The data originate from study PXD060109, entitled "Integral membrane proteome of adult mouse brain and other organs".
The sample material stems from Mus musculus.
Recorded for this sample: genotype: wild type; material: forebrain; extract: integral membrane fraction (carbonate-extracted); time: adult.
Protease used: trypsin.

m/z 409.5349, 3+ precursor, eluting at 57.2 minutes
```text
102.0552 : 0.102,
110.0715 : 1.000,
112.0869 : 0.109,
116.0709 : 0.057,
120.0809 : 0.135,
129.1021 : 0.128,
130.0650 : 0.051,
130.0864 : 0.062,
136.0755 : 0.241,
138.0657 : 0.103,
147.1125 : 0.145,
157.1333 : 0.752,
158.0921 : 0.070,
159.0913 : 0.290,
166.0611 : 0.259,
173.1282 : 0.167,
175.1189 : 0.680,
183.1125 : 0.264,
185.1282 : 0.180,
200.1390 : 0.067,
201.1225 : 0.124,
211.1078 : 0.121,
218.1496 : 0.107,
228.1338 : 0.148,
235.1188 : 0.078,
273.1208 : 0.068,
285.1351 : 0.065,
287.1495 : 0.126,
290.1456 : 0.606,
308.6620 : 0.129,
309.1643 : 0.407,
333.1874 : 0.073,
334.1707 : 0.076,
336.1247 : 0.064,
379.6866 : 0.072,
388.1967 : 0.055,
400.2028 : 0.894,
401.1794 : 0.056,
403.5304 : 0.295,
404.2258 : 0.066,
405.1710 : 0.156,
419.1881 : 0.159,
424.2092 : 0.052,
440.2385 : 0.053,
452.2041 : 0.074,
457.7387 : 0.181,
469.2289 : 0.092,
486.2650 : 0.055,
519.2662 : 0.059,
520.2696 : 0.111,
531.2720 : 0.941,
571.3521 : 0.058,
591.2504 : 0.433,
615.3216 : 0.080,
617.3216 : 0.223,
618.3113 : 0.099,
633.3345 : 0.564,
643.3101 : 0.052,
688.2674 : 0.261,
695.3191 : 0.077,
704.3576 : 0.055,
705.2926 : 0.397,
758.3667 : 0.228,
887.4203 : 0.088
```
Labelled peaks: {"175.12": "y1 +R", "290.15": "y2 +D", "419.19": "y3 +E", "758.37": "y6 +PEL", "379.69": "y6^2+", "457.74": "y7^2+ +R", "531.27": "y8^2+ +F", "166.06": "b1 +[Formyl]-H", "469.23": "b3 +FR", "235.12": "b3^2+", "695.32": "b5 +PE", "158.09": "y1-NH3", "273.12": "y2-NH3", "401.18": "y3-H2O", "643.31": "y5-H2O", "452.20": "b3-NH3", "138.07": "a1", "285.14": "a2", "403.53": "p-H2O^3+", "102.06": "immonium E", "110.07": "immonium H", "112.09": "immonium R-NH3", "120.08": "immonium F"}
Likeliest peptide: [Formyl]-HFRPELEDR [fairly high]
Modifications: formylation on the N-terminus; Monoisotopic mass: 1225.5840 Da; Error: -0.9 ppm; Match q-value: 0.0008; Protein: NADH dehydrogenase [ubiquinone] flavoprotein 1, mitochondrial (Ndufv1, Q91YT0); Protein positions: 441-449; Observed mass: 1225.583 Da